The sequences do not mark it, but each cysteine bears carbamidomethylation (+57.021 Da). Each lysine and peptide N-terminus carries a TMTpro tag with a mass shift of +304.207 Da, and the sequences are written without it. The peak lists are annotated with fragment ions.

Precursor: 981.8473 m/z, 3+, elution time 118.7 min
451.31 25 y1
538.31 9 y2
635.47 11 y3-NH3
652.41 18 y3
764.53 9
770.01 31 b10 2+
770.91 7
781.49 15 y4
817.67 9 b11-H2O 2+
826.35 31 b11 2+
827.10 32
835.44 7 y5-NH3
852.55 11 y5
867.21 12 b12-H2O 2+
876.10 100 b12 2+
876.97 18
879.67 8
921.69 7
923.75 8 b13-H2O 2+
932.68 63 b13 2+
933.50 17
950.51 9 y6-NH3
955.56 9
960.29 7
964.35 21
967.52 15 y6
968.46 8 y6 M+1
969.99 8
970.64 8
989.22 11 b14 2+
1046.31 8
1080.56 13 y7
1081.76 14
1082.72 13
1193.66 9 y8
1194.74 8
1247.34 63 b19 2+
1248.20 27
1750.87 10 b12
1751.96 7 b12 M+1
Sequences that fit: {"ELQM(+15.99)SEENQELVILDAENSK": 0.90}
PTMs: oxidation on M4; Chemical formula: C112[13C]14H209N27[15N]4O46S; Mass error: +5.5 ppm; Matched intensity: 69%; Backbone bonds with an ion: 10 of 19; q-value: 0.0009; Species: Homo sapiens; Order not fixed by the main ion series: E1-E10

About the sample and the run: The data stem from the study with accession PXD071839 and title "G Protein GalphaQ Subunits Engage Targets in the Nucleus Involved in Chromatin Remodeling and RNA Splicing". Sample from Homo sapiens. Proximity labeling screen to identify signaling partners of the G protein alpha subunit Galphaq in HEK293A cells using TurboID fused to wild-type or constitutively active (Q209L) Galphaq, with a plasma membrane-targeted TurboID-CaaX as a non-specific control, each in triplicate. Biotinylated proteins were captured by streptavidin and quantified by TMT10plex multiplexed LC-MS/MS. Sample conditions: strain: HEK293A; material: cells; extract: streptavidin pulldown of biotinylated proteins; multiplexed conditions: Galphaq(Q209L)-TurboID, Galphaq(wild type)-TurboID, TurboID-CaaX control. Protein cleavage by trypsin. Acquisition: CID on Orbitrap Fusion. Fragments were measured at unit resolution, so match them within 0.5 m/z.